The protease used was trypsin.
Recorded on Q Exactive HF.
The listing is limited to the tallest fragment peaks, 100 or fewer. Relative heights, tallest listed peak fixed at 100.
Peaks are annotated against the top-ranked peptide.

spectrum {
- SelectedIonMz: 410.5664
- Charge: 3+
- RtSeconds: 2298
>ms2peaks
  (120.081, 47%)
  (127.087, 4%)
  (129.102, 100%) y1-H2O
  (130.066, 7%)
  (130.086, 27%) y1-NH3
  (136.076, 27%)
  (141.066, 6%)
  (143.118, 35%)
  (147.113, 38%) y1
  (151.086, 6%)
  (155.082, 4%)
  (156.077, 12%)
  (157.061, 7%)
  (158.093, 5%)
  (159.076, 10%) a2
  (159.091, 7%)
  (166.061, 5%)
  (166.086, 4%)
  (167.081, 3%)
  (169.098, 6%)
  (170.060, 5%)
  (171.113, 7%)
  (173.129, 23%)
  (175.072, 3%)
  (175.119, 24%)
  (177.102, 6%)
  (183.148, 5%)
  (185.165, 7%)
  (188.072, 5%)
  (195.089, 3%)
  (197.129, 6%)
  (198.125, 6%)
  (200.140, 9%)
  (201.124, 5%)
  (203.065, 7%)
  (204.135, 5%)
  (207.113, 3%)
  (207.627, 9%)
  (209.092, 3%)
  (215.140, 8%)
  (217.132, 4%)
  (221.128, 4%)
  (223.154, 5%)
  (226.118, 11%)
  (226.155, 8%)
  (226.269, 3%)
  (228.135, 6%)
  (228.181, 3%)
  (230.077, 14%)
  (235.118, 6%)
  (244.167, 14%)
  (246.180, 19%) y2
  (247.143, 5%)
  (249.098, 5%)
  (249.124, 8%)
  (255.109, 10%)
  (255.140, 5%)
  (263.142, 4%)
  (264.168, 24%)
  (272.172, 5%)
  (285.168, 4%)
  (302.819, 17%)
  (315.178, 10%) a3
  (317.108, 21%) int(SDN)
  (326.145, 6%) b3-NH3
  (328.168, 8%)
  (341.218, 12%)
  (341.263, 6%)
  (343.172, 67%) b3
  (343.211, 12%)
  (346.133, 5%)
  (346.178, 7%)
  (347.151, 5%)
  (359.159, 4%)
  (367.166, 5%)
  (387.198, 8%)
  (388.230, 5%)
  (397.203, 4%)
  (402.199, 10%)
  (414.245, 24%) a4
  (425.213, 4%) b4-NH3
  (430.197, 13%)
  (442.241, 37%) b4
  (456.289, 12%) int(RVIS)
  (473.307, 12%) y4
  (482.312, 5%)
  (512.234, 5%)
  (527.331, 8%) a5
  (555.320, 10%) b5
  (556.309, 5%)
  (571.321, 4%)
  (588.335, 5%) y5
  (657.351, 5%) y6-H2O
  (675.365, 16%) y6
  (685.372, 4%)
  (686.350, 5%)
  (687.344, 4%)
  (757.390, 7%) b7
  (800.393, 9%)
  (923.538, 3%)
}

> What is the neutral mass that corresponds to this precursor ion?
The neutral mass is 1228.677 Da, from (m/z − 1.00728) × 3.

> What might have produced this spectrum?
ADRVISDNLVK
How sure: almost certain

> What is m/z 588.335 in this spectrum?
At m/z 588.335 the ion is y5, which denotes the last 5 residues (DNLVK), charge 1+.

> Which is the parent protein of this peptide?
LEA domain protein (IFM46972_05062, A0A8H3NNK2, Aspergillus udagawae), residues 53 to 63; it is shared, with other genes numbering 4.

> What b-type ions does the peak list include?
b3, b4, b5 and b7.

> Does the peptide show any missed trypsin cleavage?
1 left uncut: after R3.